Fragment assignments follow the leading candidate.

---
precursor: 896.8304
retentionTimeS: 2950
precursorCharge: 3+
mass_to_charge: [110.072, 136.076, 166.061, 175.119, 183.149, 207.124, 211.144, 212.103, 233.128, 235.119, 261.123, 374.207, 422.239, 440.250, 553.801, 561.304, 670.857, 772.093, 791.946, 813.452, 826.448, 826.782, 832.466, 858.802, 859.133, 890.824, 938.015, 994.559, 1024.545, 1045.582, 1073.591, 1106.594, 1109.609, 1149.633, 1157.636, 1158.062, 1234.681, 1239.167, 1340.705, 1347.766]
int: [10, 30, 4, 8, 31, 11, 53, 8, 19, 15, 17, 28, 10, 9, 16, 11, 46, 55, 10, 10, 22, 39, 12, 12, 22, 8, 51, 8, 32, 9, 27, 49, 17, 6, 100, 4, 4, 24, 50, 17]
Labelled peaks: 175.119 y1; 1106.594 y9; 553.801 y9^2+; 1340.705 y11; 670.857 y11^2+; 832.466 y14^2+; 938.015 y16^2+; 994.559 y17^2+; 1073.591 y19^2+; 1157.636 y21^2+; 772.093 y21^3+; 1239.167 y22^2+; 826.448 y22^3+; 858.802 y23^3+; 211.144 b2; 374.207 b3; 813.452 b8; 1024.545 b10; 1234.681 b12; 1347.766 b13; 183.149 a2; 890.824 precursor-NH3^3+; 207.124 internal PH-CO; 212.103 internal PN; 233.128 internal PY-CO; 235.119 internal PH; 261.123 internal PY; 422.239 internal LPNP; 440.250 internal PAGTL; 110.072 H immonium; 136.076 Y immonium; 826.782 y22^3+ 13C; 859.133 y23^3+ 13C
Best match: IPYPAGTLPNPLLPHPLHENEVLR with an M+1 precursor
Assignment confidence: 0.90
Elemental formula: C125H195N33O33; Theoretical neutral mass: 2686.4595 Da; Bonds covered: 11 of 23; From protein: Atrophin-1 (ATN1, P54259); Position in protein: 1092-1115; Taxon: Homo sapiens

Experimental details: The origin of the sample is Homo sapiens. Recorded for this sample: strain: U2OS; material: cells; extract: SUMO-modified peptides enriched; method: Q Exactive HF, fractionated; fraction: fraction 6. Cleaved with trypsin. Ions fragmented via HCD.